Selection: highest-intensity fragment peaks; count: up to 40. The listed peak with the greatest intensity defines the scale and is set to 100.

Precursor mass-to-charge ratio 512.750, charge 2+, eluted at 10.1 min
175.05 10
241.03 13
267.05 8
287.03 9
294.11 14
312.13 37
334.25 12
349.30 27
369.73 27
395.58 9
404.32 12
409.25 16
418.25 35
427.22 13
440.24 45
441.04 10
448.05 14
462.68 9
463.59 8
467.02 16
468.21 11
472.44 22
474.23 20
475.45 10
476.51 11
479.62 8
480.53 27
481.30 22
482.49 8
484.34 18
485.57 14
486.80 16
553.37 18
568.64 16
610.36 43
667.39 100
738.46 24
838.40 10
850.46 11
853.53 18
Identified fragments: 175.05 -> y1 +R; 312.13 -> y2 +H; 440.24 -> y3 +Q; 553.37 -> y4 +L; 610.36 -> y5 +G; 667.39 -> y6 +G; 334.25 -> y6^2+; 738.46 -> y7 +A; 369.73 -> y7^2+; 853.53 -> y8 +S[Formyl]; 427.22 -> y8^2+; 484.34 -> y9^2+ +N; 287.03 -> b3 +GNS[Formyl]; 850.46 -> b9; 294.11 -> y2-H2O; 418.25 -> y8-H2O^2+
Proposed sequence: GNS[Formyl]AGGLQHR [probable]
Molecular formula: C40H65N17O15
Calculated monoisotopic mass: 1023.4846 Da
Intensity explained: 56%
Cleavages seen: 9 of 9
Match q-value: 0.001
Observed mass: 1023.485 Da
Order not shown by the fragments: none

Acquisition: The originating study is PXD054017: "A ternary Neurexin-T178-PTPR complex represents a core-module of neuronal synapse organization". The study covers Mus musculus and Rattus norvegicus. Conditions of this sample: material: brain membrane fraction; treatment: affinity purification with anti-NRX1-3; method: Orbitrap Elite, CID top10. The sample was digested using trypsin. Fragmentation by CID. The fragment scans are low resolution (about ±0.5 m/z).